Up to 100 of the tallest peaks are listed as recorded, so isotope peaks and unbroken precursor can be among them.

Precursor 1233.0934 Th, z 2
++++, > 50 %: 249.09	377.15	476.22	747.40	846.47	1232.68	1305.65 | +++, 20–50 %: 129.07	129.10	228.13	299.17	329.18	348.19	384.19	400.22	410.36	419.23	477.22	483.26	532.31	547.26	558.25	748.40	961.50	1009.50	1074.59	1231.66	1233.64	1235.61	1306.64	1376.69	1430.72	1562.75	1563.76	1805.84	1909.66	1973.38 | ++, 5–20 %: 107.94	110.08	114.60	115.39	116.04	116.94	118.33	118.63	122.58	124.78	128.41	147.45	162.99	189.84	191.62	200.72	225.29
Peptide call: M[Oxidation]TQVAINEWAAC[Carbamidomethyl]LDVSQLASNK (prob. 99%)
Mods: oxidation on M1 and carbamidomethylation on C12
Formula: C104H169N29O36S2
Monoisotopic mass: 2464.1726 Da
Precursor mass error: -0.2 ppm
Explained intensity: 53%
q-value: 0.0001
Observed mass: 2464.172 Da
Order not fixed by the main ion series: M1-T2, I6-W9, A11-L13, S16-Q17, S20-K22
Matched peaks: 348.19 y3 +SNK, 419.23 y4 +A, 532.31 y5 +L, 747.40 y7 +SQ, 846.47 y8 +V, 961.50 y9 +D, 1305.65 y12 +AC[Carbamidomethyl]L, 1376.69 y13 +A, 249.09 b2 +M[Oxidation]T, 377.15 b3 +Q, 476.22 b4 +V, 547.26 b5 +A, 129.10 y1-H2O, 483.26 b5-CH4SO, 228.13 int(QV), 299.17 int(QVA), 329.18 int(TQV), 400.22 int(TQVA), 477.22 b4+i, 748.40 y7+i, 1306.64 y12+i

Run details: Sample source (organism): Prevotella intermedia ATCC 25611 = DSM 20706. Recorded for this sample: strain: ATCC 25611. Digestion protease: trypsin. The experiment used Orbitrap Fusion Lumos as its mass spectrometer.